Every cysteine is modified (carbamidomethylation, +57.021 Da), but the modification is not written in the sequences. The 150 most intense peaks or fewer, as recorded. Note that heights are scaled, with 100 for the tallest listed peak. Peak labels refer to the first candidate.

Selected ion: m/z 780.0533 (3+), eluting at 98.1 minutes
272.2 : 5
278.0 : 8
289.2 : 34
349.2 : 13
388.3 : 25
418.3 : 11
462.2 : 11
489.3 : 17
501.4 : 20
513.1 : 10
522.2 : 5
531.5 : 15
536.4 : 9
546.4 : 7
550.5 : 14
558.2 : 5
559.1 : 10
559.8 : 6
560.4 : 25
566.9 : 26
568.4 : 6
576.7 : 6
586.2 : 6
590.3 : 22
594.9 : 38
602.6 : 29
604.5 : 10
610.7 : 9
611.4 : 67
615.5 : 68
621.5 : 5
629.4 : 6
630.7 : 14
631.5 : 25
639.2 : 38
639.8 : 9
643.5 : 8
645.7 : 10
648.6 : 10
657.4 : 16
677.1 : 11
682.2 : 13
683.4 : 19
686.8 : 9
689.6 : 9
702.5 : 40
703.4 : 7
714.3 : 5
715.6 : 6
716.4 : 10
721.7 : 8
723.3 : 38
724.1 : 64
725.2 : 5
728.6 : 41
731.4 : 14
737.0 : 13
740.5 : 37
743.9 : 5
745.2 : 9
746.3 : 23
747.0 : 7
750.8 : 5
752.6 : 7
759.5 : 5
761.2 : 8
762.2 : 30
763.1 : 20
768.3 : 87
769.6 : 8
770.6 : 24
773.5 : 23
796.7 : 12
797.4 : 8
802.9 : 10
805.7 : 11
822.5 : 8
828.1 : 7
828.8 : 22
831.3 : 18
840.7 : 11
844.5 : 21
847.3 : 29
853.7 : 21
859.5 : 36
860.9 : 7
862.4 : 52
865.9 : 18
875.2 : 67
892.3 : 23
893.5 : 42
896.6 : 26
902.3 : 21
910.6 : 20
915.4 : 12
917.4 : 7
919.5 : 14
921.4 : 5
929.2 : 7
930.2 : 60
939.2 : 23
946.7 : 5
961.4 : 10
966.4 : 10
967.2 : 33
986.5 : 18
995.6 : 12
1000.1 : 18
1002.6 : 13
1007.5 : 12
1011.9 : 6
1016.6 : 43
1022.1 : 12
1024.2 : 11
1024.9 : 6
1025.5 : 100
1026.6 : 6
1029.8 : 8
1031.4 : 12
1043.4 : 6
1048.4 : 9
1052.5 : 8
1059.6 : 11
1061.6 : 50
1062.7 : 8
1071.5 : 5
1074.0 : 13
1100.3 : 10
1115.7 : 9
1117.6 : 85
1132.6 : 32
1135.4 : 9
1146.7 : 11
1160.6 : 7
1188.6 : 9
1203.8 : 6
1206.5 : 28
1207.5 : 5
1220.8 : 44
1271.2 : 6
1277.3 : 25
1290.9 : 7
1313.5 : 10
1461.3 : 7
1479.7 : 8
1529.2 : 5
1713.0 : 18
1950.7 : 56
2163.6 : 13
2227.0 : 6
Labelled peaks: {"289.2": "y2", "388.3": "y3", "501.4": "y4", "615.5": "y5", "728.6": "y6", "859.5": "y7", "946.7": "y8", "1061.6": "y9", "531.5": "y9^2+", "1132.6": "y10", "566.9": "y10^2+", "1203.8": "y11", "602.6": "y11^2+", "645.7": "y12^2+", "689.6": "y13^2+", "746.3": "y14^2+", "802.9": "y15^2+", "831.3": "y16^2+", "875.2": "y17^2+", "939.2": "y18^2+", "995.6": "y19^2+", "278.0": "b2", "349.2": "b3", "462.2": "b4", "590.3": "b5", "961.4": "b9", "1048.4": "b10", "1135.4": "b11", "568.4": "b11^2+", "1206.5": "b12", "639.2": "b13^2+", "1479.7": "b15", "740.5": "b15^2+", "862.4": "b17^2+", "919.5": "b18^2+", "1025.5": "b20^2+", "272.2": "y2-NH3", "822.5": "y16-H2O^2+", "865.9": "y17-H2O^2+", "986.5": "y19-H2O^2+", "1022.1": "y20-H2O^2+", "716.4": "b7-H2O", "1117.6": "b11-H2O", "1188.6": "b12-H2O", "594.9": "b12-H2O^2+", "731.4": "b15-H2O^2+", "853.7": "b17-H2O^2+", "910.6": "b18-H2O^2+", "967.2": "b19-H2O^2+", "1016.6": "b20-H2O^2+", "1062.7": "y9 iso1", "1207.5": "b12 iso1"}
Suggested sequence: NYALQSGLNSSAAN[+0.9840]SMLNLVNR [fairly high]
Mods: deamidation on N14
Formula: C97H160N30O35S
Calculated mass: 2337.1383 Da
Precursor mass error: -0.1 ppm
Intensity explained: 46%
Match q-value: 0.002
Measured neutral mass: 2337.138 Da

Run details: The analysed material came from Trichonephila clavipes. Conditions of this sample: material: dragline silk. Proteins were proteolysed with trypsin. These spectra were measured on LTQ Orbitrap. Low-resolution MS/MS; allow 0.5 m/z on fragment masses.